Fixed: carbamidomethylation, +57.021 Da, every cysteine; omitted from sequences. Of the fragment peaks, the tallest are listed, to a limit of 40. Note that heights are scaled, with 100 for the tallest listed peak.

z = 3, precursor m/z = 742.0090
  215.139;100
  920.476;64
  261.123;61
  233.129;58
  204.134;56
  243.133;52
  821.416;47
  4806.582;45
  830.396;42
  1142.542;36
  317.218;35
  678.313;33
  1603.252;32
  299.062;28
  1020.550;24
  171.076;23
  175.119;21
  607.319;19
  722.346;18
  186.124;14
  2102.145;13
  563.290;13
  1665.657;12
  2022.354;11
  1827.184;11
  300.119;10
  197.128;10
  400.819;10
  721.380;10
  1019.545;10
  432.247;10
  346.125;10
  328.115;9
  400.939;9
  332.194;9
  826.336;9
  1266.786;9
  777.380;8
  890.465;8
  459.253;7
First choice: LEEDTEDLHHDLVDMDIGK, probability 99%
Modified residues: none
Elemental formula: C93H146N24O37S
Precursor error: +2.3 ppm
Intensity explained: 38%
Cleavages seen: 9 of 18
Residues whose order the peaks leave open: L1-E2, E3-H9, H10-D11, G18-K19
Annotation: [(186.124, "y2-H2O"), (204.134, "y2"), (215.139, "a2"), (243.133, "b2"), (317.218, "y3"), (328.115, "int. EDT-H2O"), (346.125, "int. EDT"), (432.247, "y4"), (563.290, "y5"), (678.313, "y6"), (777.380, "y7"), (890.465, "y8"), (1142.542, "y10")]
Another precursor seems to contribute: SDPYVVVDFQGQK, charge 2, m/z 741.37; its peaks: b3 300.119, y3 332.194, y5 607.319, y6 722.346, y7 821.416, y9 1019.545

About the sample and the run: This one is from Schistosoma mansoni. Proteolytic enzyme: trypsin.